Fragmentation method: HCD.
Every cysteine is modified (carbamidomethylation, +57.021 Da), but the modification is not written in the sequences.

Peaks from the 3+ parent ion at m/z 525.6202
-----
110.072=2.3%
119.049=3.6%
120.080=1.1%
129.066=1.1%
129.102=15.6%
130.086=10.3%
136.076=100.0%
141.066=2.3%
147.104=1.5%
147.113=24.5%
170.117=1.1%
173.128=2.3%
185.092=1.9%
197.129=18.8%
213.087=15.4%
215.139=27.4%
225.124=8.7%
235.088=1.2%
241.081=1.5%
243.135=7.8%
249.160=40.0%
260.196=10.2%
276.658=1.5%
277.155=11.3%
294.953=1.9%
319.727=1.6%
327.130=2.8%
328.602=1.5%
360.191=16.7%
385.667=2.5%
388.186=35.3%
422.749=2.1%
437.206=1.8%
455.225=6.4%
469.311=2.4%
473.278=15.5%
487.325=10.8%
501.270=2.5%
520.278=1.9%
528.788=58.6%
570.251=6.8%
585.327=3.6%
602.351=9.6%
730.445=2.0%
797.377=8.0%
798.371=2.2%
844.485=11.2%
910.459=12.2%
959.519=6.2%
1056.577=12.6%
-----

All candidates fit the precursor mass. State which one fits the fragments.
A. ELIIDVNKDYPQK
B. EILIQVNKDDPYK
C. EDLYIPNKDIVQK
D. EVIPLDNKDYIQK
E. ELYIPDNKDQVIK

Best fit: E
The matched b and y ions number 3 for A, 3 for B, 6 for C, 1 for D and 12 for E.

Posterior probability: 0.99
Fragment matches: 147.113 y1 | 260.196 y2 | 487.325 y4 | 602.351 y5 | 730.445 y6 | 844.485 y7 | 422.749 y7++ | 959.519 y8 | 1056.577 y9 | 528.788 y9++ | 585.327 y10++ | 243.135 b2 | 129.102 y1-H2O | 130.086 y1-NH3 | 469.311 y4-H2O | 520.278 y9-NH3++ | 225.124 b2-H2O | 388.186 b3-H2O | 501.270 b4-H2O | 215.139 a2 | 185.092 internal-PD-CO | 213.087 internal-PD | 249.160 internal-LY-CO | 277.155 internal-LY | 327.130 internal-PDN | 455.225 internal-PDNK | 570.251 internal-PDNKD | 136.076 imm. Y